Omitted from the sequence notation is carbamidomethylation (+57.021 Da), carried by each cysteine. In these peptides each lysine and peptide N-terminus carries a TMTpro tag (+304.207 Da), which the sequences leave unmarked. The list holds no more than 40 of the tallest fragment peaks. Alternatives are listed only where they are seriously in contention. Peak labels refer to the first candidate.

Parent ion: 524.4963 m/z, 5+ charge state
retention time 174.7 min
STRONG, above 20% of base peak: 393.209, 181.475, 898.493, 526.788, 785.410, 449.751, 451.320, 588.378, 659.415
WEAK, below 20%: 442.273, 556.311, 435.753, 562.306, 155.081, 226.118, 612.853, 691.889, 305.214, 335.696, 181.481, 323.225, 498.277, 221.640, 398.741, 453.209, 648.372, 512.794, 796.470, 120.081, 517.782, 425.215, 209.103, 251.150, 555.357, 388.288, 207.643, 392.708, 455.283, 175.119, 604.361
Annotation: 451.320 (y(1)) | 588.378 (y(2)) | 659.415 (y(3)) | 796.470 (y(4)) | 398.741 (y(4)++) | 455.283 (y(5)++) | 512.794 (y(6)++) | 556.311 (y(7)++) | 612.853 (y(8)++) | 648.372 (y(9)++) | 691.889 (y(10)++) | 442.273 (b(1)) | 221.640 (b(1)++) | 555.357 (b(2)) | 335.696 (b(3)++) | 785.410 (b(4)) | 393.209 (b(4)++) | 898.493 (b(5)) | 449.751 (b(5)++) | 498.277 (b(6)++) | 526.788 (b(7)++) | 562.306 (b(8)++) | 517.782 (b(7)-H2O++) | 155.081 (internal-PG) | 209.103 (internal-HA) | 226.118 (internal-PGA) | 251.150 (internal-LH) | 453.209 (internal-SDLH) | 305.214 (intact tag)
Proposed peptides:
  HLDDLPGALSALSDLHAHK, confident, 99%
Mods: only the fixed ones
Calculated monoisotopic mass: 2617.4473 Da
Mass error: -0.8 ppm
Precursor neutral mass: 2617.445 Da
Residues the ladder does not order: none

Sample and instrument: Organisms in this study: Homo sapiens and Mus musculus. Conditions of this sample: run type: fraction series; material: hippocampus; tmt channels: wild type and Crbn knockout mice (4 each); fraction: 4. Digestion protease: trypsin. The instrument in this experiment was Orbitrap Eclipse; ions were fragmented by HCD.